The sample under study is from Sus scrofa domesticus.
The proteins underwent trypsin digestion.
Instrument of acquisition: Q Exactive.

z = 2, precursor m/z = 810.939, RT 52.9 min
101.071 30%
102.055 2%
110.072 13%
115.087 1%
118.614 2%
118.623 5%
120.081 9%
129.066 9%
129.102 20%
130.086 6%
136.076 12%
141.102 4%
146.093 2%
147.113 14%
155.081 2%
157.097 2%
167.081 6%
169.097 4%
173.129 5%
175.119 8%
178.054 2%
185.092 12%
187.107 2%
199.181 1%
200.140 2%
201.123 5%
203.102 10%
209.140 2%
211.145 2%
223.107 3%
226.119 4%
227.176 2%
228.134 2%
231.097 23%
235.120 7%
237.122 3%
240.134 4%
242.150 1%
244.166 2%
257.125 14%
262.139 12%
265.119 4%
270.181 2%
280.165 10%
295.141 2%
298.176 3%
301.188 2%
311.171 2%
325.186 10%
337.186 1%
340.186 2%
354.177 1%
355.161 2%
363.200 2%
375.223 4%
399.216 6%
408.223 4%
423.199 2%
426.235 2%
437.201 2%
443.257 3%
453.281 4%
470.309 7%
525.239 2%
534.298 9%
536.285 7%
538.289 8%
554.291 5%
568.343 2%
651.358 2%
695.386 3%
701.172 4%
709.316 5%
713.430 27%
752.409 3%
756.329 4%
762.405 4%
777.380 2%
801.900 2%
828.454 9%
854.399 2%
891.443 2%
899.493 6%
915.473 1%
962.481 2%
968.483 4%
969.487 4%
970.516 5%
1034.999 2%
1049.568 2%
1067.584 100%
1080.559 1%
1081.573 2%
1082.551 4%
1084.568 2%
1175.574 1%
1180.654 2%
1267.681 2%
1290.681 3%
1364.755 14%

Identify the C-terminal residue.
Arginine, written R.

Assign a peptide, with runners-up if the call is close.
  GAQPSIPAADGSVPVVR (confidence 99%)

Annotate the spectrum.
1067.584 [y11]; 101.071 [a2]; 713.430 [y7]; 1364.755 [y14]; 257.125 [b3]; 185.092 [int(PS)]; 280.165 [int(PSI-18)]; 534.298 [y11^2+]; 828.454 [y8]; 129.066 [b2]; 175.119 [y1]; 536.285 [b6-18]; 470.309 [y4]; 167.081 [int(PS-18)]; 899.493 [y9]; 173.129 [int(SI-28)]; 554.291 [b6]; 201.123 [int(SI)]; 240.134 [int(PAA)]; 169.097 [int(PA)]; 226.119 [int(QP)]; 141.102 [int(PA-28)]; 453.281 [y4-17]; 298.176 [int(PSI)]; 423.199 [b5-18]; 157.097 [int(PS-28)]; 187.107 [int(SV)]; 1049.568 [y11-18]; 355.161 [int(PAAD)]; 1180.654 [y12]; 426.235 [int(QPSI)]; 211.145 [int(IP)]; 354.177 [b4]